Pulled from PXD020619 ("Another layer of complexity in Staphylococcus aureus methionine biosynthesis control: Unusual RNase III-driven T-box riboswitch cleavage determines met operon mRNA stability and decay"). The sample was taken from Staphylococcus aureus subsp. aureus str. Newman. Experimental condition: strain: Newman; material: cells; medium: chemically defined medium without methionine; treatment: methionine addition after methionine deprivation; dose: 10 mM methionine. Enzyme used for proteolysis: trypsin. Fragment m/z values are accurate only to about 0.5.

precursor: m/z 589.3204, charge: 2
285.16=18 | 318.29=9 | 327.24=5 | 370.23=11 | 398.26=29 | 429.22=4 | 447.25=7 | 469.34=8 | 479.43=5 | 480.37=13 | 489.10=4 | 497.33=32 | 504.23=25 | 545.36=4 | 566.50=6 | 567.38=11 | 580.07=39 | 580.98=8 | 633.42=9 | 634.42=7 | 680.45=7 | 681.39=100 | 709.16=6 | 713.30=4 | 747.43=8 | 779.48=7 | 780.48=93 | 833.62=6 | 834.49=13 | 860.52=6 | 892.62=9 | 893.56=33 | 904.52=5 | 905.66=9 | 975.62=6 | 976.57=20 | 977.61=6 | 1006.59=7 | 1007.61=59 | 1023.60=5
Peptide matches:
1. AVNLVSFEYK(+8) (prob. 0.99)
Modifications: a heavy SILAC label on K10
Formula: C49[13C]6H84N10[15N]2O16
Monoisotopic mass: 1176.6270 Da
Mass error: -0.7 ppm
Measured neutral mass: 1176.626 Da
Residues the ladder does not order: A1-V2, S6-F7
Peak assignments: 285.16 -> b_3, 318.29 -> y_2, 370.23 -> a_4, 398.26 -> b_4, 429.22 -> y_3-H2O, 447.25 -> y_3, 469.34 -> a_5, 479.43 -> b_5-H2O, 480.37 -> b_5-NH3, 497.33 -> b_5, 504.23 -> y_8++, 566.50 -> b_6-H2O, 567.38 -> b_6-NH3, 580.07 -> precursor-H2O++, 681.39 -> y_5, 780.48 -> y_6, 860.52 -> b_8, 893.56 -> y_7, 1006.59 -> b_9-NH3, 1007.61 -> y_8, 1023.60 -> b_9